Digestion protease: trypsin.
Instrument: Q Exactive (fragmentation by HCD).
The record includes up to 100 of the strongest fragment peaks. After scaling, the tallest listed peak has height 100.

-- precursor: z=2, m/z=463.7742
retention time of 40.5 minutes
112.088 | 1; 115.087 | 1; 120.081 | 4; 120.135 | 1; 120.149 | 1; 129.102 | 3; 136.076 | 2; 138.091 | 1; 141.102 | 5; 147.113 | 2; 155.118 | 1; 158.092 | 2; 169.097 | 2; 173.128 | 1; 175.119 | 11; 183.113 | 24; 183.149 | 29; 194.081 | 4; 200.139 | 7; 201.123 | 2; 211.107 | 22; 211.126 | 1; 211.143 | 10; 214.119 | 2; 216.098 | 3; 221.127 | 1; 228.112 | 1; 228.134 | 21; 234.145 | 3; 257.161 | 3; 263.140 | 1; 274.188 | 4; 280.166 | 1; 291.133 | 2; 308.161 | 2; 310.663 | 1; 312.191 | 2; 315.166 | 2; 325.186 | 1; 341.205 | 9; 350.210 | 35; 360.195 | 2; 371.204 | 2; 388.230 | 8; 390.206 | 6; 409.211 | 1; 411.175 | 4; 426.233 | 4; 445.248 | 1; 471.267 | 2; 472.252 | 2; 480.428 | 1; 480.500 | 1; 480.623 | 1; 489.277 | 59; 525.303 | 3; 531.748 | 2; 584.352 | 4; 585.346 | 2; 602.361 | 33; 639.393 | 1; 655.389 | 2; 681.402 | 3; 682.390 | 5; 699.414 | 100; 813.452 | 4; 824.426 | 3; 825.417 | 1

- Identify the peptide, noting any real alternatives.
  {"LNPLTNVR": "almost certain, 99%"}

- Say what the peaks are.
  112.088 Imm-R-NH3, 158.092 y1-NH3, 175.119 y1, 183.149 internal PL-CO, 200.139 a2, 211.107 b2-NH3, 211.143 internal PL, 214.119 internal NV, 216.098 internal TN, 228.134 b2, 257.161 y2-NH3, 274.188 y2, 308.161 b3-NH3, 312.191 internal PLT, 315.166 internal TNV, 325.186 b3, 341.205 y6-H2O^2+, 350.210 y6^2+, 371.204 y3-NH3, 388.230 y3, 426.233 internal NPLT, 471.267 y4-H2O, 472.252 y4-NH3, 489.277 y4, 525.303 internal PLTNV, 584.352 y5-H2O, 602.361 y5, 681.402 y6-H2O, 682.390 y6-NH3, 699.414 y6, 813.452 y7

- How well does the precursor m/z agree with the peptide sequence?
  The m/z calculates to 463.7745, so the error is -0.7 ppm.

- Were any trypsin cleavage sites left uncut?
  None.

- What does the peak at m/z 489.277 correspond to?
  The peak at m/z 489.277 is y4: the last 4 residues (TNVR), charge 1+.